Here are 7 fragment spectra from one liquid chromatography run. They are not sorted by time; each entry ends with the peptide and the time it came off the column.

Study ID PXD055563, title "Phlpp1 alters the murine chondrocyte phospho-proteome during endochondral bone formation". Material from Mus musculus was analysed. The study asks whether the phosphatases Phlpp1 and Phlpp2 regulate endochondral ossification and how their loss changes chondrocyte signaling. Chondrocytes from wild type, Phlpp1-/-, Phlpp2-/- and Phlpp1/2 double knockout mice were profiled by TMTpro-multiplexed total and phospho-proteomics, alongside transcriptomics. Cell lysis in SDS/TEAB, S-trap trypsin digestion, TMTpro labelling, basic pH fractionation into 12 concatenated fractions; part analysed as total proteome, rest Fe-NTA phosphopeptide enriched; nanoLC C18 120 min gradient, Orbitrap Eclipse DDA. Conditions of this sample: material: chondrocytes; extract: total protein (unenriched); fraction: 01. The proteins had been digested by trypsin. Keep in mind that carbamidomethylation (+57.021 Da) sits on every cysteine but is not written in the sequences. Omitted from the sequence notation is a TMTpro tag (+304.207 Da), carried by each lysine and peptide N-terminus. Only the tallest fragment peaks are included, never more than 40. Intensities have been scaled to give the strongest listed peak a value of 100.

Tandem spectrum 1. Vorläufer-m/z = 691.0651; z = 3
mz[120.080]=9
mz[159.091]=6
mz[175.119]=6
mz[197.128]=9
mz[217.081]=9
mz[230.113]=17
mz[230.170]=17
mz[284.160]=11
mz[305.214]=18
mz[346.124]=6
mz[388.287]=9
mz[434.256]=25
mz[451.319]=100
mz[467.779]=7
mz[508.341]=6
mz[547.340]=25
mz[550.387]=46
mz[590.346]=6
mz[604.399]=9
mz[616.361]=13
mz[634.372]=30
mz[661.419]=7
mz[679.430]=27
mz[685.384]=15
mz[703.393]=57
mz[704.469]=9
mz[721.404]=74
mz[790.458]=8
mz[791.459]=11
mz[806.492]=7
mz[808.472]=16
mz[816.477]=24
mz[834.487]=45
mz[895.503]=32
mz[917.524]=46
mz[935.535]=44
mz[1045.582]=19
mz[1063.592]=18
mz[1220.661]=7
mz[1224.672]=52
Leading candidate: EISSLTQLSEEVK, probability 99%
Marked peaks:
mz[120.080]=9 [?]
mz[159.091]=6 [?]
mz[175.119]=6 [?]
mz[197.128]=9 [?]
mz[217.081]=9 [SE internal]
mz[230.113]=17 [TQ internal]
mz[230.170]=17 [?]
mz[284.160]=11 [?]
mz[305.214]=18 [tag ion]
mz[346.124]=6 [SEE internal]
mz[388.287]=9 [?]
mz[434.256]=25 [b_1+]
mz[451.319]=100 [y_1+]
mz[467.779]=7 [?]
mz[508.341]=6 [?]
mz[547.340]=25 [b_2+]
mz[550.387]=46 [y_2+]
mz[590.346]=6 [?]
mz[604.399]=9 [?]
mz[616.361]=13 [b_3-H2O+]
mz[634.372]=30 [b_3+]
mz[661.419]=7 [y_3-H2O+]
mz[679.430]=27 [y_3+]
mz[685.384]=15 [precursor-NH3+++]
mz[703.393]=57 [b_4-H2O+]
mz[704.469]=9 [?]
mz[721.404]=74 [b_4+]
mz[790.458]=8 [y_4-H2O+]
mz[791.459]=11 [?]
mz[806.492]=7 [a_5+]
mz[808.472]=16 [y_4+]
mz[816.477]=24 [b_5-H2O+]
mz[834.487]=45 [b_5+]
mz[895.503]=32 [y_5+]
mz[917.524]=46 [b_6-H2O+]
mz[935.535]=44 [b_6+]
mz[1045.582]=19 [b_7-H2O+]
mz[1063.592]=18 [b_7+]
mz[1220.661]=7 [y_8-NH3+]
mz[1224.672]=52 [?]
Recorded at 100.1 min

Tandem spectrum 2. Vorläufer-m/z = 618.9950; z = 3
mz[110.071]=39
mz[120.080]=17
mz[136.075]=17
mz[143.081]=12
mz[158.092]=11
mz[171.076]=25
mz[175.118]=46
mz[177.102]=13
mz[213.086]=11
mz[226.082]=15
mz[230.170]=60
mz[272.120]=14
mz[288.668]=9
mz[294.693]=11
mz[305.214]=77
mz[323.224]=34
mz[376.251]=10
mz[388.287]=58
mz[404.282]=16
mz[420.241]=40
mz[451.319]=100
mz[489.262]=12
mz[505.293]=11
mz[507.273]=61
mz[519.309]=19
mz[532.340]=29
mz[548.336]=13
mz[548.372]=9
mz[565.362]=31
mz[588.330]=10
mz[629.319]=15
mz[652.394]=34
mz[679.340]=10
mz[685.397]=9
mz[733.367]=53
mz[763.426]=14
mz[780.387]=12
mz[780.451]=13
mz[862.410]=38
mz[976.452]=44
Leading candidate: DSPEENVQSNK, probability 99%
Marked peaks:
mz[110.071]=39 [?]
mz[120.080]=17 [?]
mz[136.075]=17 [?]
mz[143.081]=12 [?]
mz[158.092]=11 [?]
mz[171.076]=25 [?]
mz[175.118]=46 [?]
mz[177.102]=13 [?]
mz[213.086]=11 [?]
mz[226.082]=15 [?]
mz[230.170]=60 [?]
mz[272.120]=14 [?]
mz[288.668]=9 [?]
mz[294.693]=11 [?]
mz[305.214]=77 [tag ion]
mz[323.224]=34 [?]
mz[376.251]=10 [?]
mz[388.287]=58 [?]
mz[404.282]=16 [?]
mz[420.241]=40 [b_1+]
mz[451.319]=100 [y_1+]
mz[489.262]=12 [b_2-H2O+]
mz[505.293]=11 [?]
mz[507.273]=61 [b_2+]
mz[519.309]=19 [?]
mz[532.340]=29 [?]
mz[548.336]=13 [y_2-NH3+]
mz[548.372]=9 [?]
mz[565.362]=31 [y_2+]
mz[588.330]=10 [?]
mz[629.319]=15 [?]
mz[652.394]=34 [y_3+]
mz[679.340]=10 [?]
mz[685.397]=9 [?]
mz[733.367]=53 [b_4+]
mz[763.426]=14 [y_4-NH3+]
mz[780.387]=12 [?]
mz[780.451]=13 [y_4+]
mz[862.410]=38 [b_5+]
mz[976.452]=44 [b_6+]
Recorded at 41.3 min

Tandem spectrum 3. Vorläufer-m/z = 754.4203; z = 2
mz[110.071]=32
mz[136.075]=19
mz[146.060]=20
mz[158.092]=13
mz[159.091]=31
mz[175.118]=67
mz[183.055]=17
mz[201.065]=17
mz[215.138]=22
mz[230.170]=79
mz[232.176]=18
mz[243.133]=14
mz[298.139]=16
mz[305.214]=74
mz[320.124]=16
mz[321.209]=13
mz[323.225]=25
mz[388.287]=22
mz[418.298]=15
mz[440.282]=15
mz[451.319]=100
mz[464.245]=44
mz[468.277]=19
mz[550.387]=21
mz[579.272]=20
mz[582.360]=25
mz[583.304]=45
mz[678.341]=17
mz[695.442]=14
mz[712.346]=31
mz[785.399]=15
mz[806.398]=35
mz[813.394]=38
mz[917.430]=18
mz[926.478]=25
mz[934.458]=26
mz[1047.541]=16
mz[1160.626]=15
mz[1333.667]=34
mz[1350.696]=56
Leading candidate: YDETLMK, probability 99%
Marked peaks:
mz[110.071]=32 [?]
mz[136.075]=19 [Y immonium]
mz[146.060]=20 [?]
mz[158.092]=13 [?]
mz[159.091]=31 [?]
mz[175.118]=67 [?]
mz[183.055]=17 [?]
mz[201.065]=17 [?]
mz[215.138]=22 [?]
mz[230.170]=79 [?]
mz[232.176]=18 [?]
mz[243.133]=14 [?]
mz[298.139]=16 [?]
mz[305.214]=74 [tag ion]
mz[320.124]=16 [?]
mz[321.209]=13 [?]
mz[323.225]=25 [?]
mz[388.287]=22 [?]
mz[418.298]=15 [?]
mz[440.282]=15 [a_1+]
mz[451.319]=100 [y_1+]
mz[464.245]=44 [?]
mz[468.277]=19 [b_1+]
mz[550.387]=21 [?]
mz[579.272]=20 [?]
mz[582.360]=25 [y_2+]
mz[583.304]=45 [b_2+]
mz[678.341]=17 [?]
mz[695.442]=14 [y_3+]
mz[712.346]=31 [b_3+]
mz[785.399]=15 [a_4+]
mz[806.398]=35 [?]
mz[813.394]=38 [b_4+]
mz[917.430]=18 [?]
mz[926.478]=25 [b_5+]
mz[934.458]=26 [?]
mz[1047.541]=16 [?]
mz[1160.626]=15 [?]
mz[1333.667]=34 [?]
mz[1350.696]=56 [?]
Recorded at 72.1 min

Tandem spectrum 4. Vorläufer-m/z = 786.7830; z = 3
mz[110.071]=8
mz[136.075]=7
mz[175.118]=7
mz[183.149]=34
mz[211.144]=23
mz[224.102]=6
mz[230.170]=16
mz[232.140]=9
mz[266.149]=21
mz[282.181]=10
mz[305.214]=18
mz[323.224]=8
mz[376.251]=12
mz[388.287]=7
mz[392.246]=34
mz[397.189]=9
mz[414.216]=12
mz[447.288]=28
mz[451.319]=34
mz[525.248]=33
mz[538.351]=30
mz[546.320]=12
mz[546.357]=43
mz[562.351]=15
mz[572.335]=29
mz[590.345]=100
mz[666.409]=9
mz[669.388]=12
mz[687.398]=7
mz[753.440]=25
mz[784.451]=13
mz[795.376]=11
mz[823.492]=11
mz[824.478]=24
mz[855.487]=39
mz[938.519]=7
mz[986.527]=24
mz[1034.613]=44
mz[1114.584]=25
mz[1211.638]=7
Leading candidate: SPTPPAMQPLPLASQSK, probability 99%
Marked peaks:
mz[110.071]=8 [?]
mz[136.075]=7 [?]
mz[175.118]=7 [?]
mz[183.149]=34 [PL-CO internal]
mz[211.144]=23 [PL internal]
mz[224.102]=6 [?]
mz[230.170]=16 [?]
mz[232.140]=9 [?]
mz[266.149]=21 [PPA internal]
mz[282.181]=10 [PLA internal]
mz[305.214]=18 [tag ion]
mz[323.224]=8 [?]
mz[376.251]=12 [?]
mz[388.287]=7 [?]
mz[392.246]=34 [b_1+]
mz[397.189]=9 [PPAM internal]
mz[414.216]=12 [?]
mz[447.288]=28 [?]
mz[451.319]=34 [y_1+]
mz[525.248]=33 [PPAMQ internal]
mz[538.351]=30 [y_2+]
mz[546.320]=12 [?]
mz[546.357]=43 [?]
mz[562.351]=15 [a_3+]
mz[572.335]=29 [b_3-H2O+]
mz[590.345]=100 [b_3+]
mz[666.409]=9 [y_3+]
mz[669.388]=12 [b_4-H2O+]
mz[687.398]=7 [b_4+]
mz[753.440]=25 [y_4+]
mz[784.451]=13 [b_5+]
mz[795.376]=11 [?]
mz[823.492]=11 [?]
mz[824.478]=24 [y_5+]
mz[855.487]=39 [b_6+]
mz[938.519]=7 [?]
mz[986.527]=24 [b_7+]
mz[1034.613]=44 [y_7+]
mz[1114.584]=25 [b_8+]
mz[1211.638]=7 [b_9+]
Recorded at 88.7 min

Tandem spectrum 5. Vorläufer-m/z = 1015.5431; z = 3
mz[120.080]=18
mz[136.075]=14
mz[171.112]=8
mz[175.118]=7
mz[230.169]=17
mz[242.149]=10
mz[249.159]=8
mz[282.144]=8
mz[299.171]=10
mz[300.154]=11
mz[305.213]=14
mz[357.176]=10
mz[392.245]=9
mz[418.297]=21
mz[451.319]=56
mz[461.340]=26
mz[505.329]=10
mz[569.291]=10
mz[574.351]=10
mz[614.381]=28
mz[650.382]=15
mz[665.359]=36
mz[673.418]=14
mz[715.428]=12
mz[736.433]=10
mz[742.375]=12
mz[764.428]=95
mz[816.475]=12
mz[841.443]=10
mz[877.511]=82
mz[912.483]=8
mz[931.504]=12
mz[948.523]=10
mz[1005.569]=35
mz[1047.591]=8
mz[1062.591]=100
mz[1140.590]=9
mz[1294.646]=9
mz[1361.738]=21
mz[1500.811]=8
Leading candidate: SLCVIQGLADIYIFSEDTTYK, probability 99%
Marked peaks:
mz[120.080]=18 [F immonium]
mz[136.075]=14 [Y immonium]
mz[171.112]=8 [GL internal]
mz[175.118]=7 [?]
mz[230.169]=17 [?]
mz[242.149]=10 [IQ internal]
mz[249.159]=8 [?]
mz[282.144]=8 [?]
mz[299.171]=10 [IQG internal]
mz[300.154]=11 [LAD internal]
mz[305.213]=14 [tag ion]
mz[357.176]=10 [GLAD internal]
mz[392.245]=9 [b_1+]
mz[418.297]=21 [?]
mz[451.319]=56 [y_1+]
mz[461.340]=26 [?]
mz[505.329]=10 [b_2+]
mz[569.291]=10 [?]
mz[574.351]=10 [?]
mz[614.381]=28 [y_2+]
mz[650.382]=15 [?]
mz[665.359]=36 [b_3+]
mz[673.418]=14 [?]
mz[715.428]=12 [y_3+]
mz[736.433]=10 [a_4+]
mz[742.375]=12 [?]
mz[764.428]=95 [b_4+]
mz[816.475]=12 [y_4+]
mz[841.443]=10 [?]
mz[877.511]=82 [b_5+]
mz[912.483]=8 [?]
mz[931.504]=12 [y_5+]
mz[948.523]=10 [?]
mz[1005.569]=35 [b_6+]
mz[1047.591]=8 [?]
mz[1062.591]=100 [b_7+]
mz[1140.590]=9 [?]
mz[1294.646]=9 [y_8+]
mz[1361.738]=21 [b_10+]
mz[1500.811]=8 [?]
Recorded at 132.1 min

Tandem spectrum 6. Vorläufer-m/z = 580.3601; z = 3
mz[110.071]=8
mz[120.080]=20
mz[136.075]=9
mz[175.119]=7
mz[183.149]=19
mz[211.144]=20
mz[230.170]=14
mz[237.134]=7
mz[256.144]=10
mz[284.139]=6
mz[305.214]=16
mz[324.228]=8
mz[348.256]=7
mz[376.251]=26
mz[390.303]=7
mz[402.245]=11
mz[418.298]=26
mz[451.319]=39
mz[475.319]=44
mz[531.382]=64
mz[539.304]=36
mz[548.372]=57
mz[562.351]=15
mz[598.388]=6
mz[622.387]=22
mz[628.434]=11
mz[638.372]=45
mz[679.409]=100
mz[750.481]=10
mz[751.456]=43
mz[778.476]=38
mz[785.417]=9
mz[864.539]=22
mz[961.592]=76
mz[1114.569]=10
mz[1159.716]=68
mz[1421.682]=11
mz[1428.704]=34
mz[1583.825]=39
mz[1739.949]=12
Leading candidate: AVFGVPLIVHVQR, probability 99%
Marked peaks:
mz[110.071]=8 [H immonium]
mz[120.080]=20 [F immonium]
mz[136.075]=9 [?]
mz[175.119]=7 [y_1+]
mz[183.149]=19 [PL-CO internal]
mz[211.144]=20 [PL internal]
mz[230.170]=14 [?]
mz[237.134]=7 [VH internal]
mz[256.144]=10 [?]
mz[284.139]=6 [?]
mz[305.214]=16 [tag ion]
mz[324.228]=8 [PLI internal]
mz[348.256]=7 [a_1+]
mz[376.251]=26 [b_1+]
mz[390.303]=7 [?]
mz[402.245]=11 [y_3+]
mz[418.298]=26 [?]
mz[451.319]=39 [?]
mz[475.319]=44 [b_2+]
mz[531.382]=64 [?]
mz[539.304]=36 [y_4+]
mz[548.372]=57 [?]
mz[562.351]=15 [?]
mz[598.388]=6 [?]
mz[622.387]=22 [b_3+]
mz[628.434]=11 [?]
mz[638.372]=45 [y_5+]
mz[679.409]=100 [b_4+]
mz[750.481]=10 [a_5+]
mz[751.456]=43 [y_6+]
mz[778.476]=38 [b_5+]
mz[785.417]=9 [?]
mz[864.539]=22 [y_7+]
mz[961.592]=76 [y_8+]
mz[1114.569]=10 [?]
mz[1159.716]=68 [?]
mz[1421.682]=11 [?]
mz[1428.704]=34 [?]
mz[1583.825]=39 [?]
mz[1739.949]=12 [?]
Recorded at 101.6 min

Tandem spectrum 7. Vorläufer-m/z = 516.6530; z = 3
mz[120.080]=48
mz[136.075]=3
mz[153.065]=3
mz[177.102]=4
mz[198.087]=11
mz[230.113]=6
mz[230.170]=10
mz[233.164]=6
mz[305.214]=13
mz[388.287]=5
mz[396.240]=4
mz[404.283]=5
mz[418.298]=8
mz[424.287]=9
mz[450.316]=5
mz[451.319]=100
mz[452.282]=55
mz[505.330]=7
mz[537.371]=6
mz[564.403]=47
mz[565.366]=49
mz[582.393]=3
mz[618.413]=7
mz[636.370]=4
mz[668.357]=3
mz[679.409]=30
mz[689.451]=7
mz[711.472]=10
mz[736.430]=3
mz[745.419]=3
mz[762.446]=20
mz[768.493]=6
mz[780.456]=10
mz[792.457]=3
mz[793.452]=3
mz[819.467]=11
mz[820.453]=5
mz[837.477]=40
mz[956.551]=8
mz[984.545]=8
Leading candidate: LFNGTFLK, probability 99%
Marked peaks:
mz[120.080]=48 [F immonium]
mz[136.075]=3 [?]
mz[153.065]=3 [?]
mz[177.102]=4 [?]
mz[198.087]=11 [?]
mz[230.113]=6 [?]
mz[230.170]=10 [?]
mz[233.164]=6 [?]
mz[305.214]=13 [tag ion]
mz[388.287]=5 [?]
mz[396.240]=4 [?]
mz[404.283]=5 [?]
mz[418.298]=8 [b_1+]
mz[424.287]=9 [?]
mz[450.316]=5 [?]
mz[451.319]=100 [y_1+]
mz[452.282]=55 [?]
mz[505.330]=7 [?]
mz[537.371]=6 [a_2+]
mz[564.403]=47 [y_2+]
mz[565.366]=49 [b_2+]
mz[582.393]=3 [?]
mz[618.413]=7 [?]
mz[636.370]=4 [?]
mz[668.357]=3 [?]
mz[679.409]=30 [b_3+]
mz[689.451]=7 [?]
mz[711.472]=10 [y_3+]
mz[736.430]=3 [b_4+]
mz[745.419]=3 [?]
mz[762.446]=20 [?]
mz[768.493]=6 [?]
mz[780.456]=10 [?]
mz[792.457]=3 [?]
mz[793.452]=3 [?]
mz[819.467]=11 [b_5-H2O+]
mz[820.453]=5 [b_5-NH3+]
mz[837.477]=40 [b_5+]
mz[956.551]=8 [a_6+]
mz[984.545]=8 [b_6+]
Recorded at 99.5 min